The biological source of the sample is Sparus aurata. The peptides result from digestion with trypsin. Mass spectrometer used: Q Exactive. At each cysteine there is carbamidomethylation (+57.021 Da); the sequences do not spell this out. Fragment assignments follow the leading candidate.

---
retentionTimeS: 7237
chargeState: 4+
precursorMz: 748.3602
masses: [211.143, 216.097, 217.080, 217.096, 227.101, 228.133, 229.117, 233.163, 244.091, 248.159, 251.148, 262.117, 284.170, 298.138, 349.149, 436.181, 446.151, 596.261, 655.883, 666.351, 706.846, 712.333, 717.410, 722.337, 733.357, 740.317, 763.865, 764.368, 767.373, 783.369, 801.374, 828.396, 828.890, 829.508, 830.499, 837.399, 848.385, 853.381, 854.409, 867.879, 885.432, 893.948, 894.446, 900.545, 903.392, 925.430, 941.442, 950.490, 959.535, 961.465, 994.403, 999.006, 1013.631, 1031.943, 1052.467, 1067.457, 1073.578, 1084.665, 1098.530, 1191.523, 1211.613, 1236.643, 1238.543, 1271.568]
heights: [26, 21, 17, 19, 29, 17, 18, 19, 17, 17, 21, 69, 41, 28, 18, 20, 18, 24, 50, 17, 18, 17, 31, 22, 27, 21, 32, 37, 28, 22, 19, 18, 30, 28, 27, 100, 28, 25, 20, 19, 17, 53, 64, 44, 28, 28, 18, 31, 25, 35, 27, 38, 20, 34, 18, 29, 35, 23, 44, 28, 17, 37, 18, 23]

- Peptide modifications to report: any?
  No, nothing to report.

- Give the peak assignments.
  284.17 -> y2 +HK, 733.36 -> y6, 848.39 -> y7 +D, 961.47 -> y8 +L, 1098.53 -> y9 +H, 1211.61 -> y10 +L, 706.85 -> y12(2+) +SN, 763.87 -> y13(2+) +N, 837.40 -> y14(2+) +F, 893.95 -> y15(2+) +I, 950.49 -> y16(2+) +L, 999.01 -> y17(2+) +P, 666.35 -> y17(3+), 349.15 -> b3 +ANY, 436.18 -> b4 +S, 994.40 -> b9, 828.40 -> y14-18(2+), 828.89 -> y14-17(2+), 885.43 -> y15-17(2+), 446.15 -> int NTDD, 764.37 -> y13(2+) 13C, 894.45 -> y15(2+) 13C

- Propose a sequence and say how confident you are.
  ANYSLNTDDPLIFNSNLHLDYNTAHK
Confidence: confident, 99%

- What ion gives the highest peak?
  m/z 837.399 is y14(2+): the last 14 residues (FNSNLHLDYNTAHK), charge 2+.